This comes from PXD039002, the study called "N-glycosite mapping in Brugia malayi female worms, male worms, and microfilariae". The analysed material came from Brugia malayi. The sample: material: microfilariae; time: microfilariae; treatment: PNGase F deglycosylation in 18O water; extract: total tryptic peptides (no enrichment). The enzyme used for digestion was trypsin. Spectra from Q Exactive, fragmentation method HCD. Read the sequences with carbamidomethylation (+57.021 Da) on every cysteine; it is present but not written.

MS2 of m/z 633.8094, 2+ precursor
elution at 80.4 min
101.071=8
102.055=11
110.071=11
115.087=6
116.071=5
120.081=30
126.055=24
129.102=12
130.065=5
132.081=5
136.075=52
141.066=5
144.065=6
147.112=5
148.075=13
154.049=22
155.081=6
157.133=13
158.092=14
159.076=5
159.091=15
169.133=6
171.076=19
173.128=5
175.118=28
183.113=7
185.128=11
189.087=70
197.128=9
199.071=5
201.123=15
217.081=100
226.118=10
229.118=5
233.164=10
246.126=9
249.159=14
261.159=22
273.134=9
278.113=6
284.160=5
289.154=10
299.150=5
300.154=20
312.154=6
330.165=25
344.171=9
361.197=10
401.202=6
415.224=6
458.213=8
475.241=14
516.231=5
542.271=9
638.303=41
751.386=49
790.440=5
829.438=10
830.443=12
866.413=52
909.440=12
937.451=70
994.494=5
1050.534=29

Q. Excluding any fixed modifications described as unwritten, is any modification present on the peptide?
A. No, none to report.

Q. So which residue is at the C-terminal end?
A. Arginine, R.

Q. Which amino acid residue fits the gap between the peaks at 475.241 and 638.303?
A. Gap: 163.062 | Match: tyrosine (Y) | Residue mass: 163.063

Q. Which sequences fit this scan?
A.
#1 SEIADLYNWR - almost certain, 99%

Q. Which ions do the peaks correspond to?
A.
102.055 immonium E
136.075 immonium Y
157.133 int IA-CO
158.092 y1-NH3
159.091 immonium W
175.118 y1
185.128 int IA
189.087 a2
199.071 b2-H2O
201.123 int DL-CO
217.081 b2
229.118 int DL
278.113 int YN
300.154 int IAD
312.154 b3-H2O
330.165 b3
344.171 y2-NH3
361.197 y2
401.202 b4
458.213 y3-NH3
475.241 y3
516.231 b5
638.303 y4
751.386 y5
866.413 y6
937.451 y7
1050.534 y8

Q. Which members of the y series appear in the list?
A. y1, y2, y3, y4, y5, y6, y7 and y8.

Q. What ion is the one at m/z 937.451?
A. Peak m/z 937.451 -> y7: the last 7 residues (ADLYNWR), charge 1+.

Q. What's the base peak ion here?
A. You are looking at b2 at m/z 217.081, which corresponds to the first 2 residues (SE), charge 1+.

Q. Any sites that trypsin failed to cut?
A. No missed cleavages.